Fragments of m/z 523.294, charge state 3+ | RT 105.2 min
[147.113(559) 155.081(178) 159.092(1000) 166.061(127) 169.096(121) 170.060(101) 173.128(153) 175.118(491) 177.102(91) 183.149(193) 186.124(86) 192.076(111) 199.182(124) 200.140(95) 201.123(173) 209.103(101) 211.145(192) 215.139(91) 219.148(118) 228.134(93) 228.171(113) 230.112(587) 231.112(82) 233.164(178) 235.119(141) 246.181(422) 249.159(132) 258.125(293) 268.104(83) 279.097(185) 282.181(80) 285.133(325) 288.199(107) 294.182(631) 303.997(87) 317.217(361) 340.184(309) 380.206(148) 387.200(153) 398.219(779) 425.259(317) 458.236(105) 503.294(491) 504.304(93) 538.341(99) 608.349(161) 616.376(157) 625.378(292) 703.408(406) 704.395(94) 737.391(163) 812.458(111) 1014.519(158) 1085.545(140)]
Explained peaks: 147.11: y1 +K, 246.18: y2 +V, 317.22: y3 +A, 503.29: y4 +W, 616.38: y5 +I, 703.41: y6 +S, 398.22: b3 +LFH, 608.35: b5 +PL, 737.39: b6 +E, 380.21: b3-H2O, 233.16: a2, 340.18: internal PLE, 387.20: internal SIW, 458.24: internal SIWA, 159.09: immonium W
Peptide: LFHPLEQSIWAVK, probability 0.99
Chemical formula: C76H114N18O18 | Calculated monoisotopic mass: 1566.8558 Da | Matched intensity: 44% | From protein: Oxysterol-binding protein-related protein 8 (OSBPL8, Q9BZF1) | Residues: 212-224

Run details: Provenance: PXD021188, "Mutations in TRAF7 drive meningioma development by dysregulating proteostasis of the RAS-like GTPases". The sample originates from Homo sapiens. Protease used: trypsin. These spectra were measured on Q Exactive HF.